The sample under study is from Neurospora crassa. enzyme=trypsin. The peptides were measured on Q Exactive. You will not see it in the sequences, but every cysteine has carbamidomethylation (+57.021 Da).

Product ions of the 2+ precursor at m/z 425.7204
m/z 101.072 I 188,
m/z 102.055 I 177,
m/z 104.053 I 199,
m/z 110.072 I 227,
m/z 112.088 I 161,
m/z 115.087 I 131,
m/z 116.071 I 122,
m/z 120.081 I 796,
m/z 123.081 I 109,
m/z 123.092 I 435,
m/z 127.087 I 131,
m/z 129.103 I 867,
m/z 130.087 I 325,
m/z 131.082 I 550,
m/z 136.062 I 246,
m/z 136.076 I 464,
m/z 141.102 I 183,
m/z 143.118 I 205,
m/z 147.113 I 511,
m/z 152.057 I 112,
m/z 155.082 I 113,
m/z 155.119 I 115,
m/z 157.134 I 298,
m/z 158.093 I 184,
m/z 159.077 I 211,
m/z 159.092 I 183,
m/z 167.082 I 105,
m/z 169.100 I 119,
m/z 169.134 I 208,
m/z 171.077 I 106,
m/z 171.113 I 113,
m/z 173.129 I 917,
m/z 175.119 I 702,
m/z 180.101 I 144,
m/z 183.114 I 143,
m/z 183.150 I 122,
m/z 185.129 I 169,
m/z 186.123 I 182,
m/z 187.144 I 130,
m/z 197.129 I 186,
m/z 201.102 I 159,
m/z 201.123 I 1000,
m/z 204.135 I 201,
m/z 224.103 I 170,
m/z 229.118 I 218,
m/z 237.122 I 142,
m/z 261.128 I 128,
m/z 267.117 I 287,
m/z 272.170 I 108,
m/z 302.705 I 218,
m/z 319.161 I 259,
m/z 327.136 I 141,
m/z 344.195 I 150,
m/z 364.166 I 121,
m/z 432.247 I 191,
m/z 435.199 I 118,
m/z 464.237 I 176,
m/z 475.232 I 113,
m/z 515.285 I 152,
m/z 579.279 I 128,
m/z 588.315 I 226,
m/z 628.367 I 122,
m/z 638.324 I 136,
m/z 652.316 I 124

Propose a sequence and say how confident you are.
SAIM(ox)IGDK (very strong, 99%)

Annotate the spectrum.
imm M: 104.053
y1-H2O: 129.103
y1-NH3: 130.087
a2: 131.082
y1: 147.113
b2: 159.077
y3: 319.161
y4: 432.247
y5-CH4SO: 515.285
y5: 579.279
y6-CH4SO: 628.367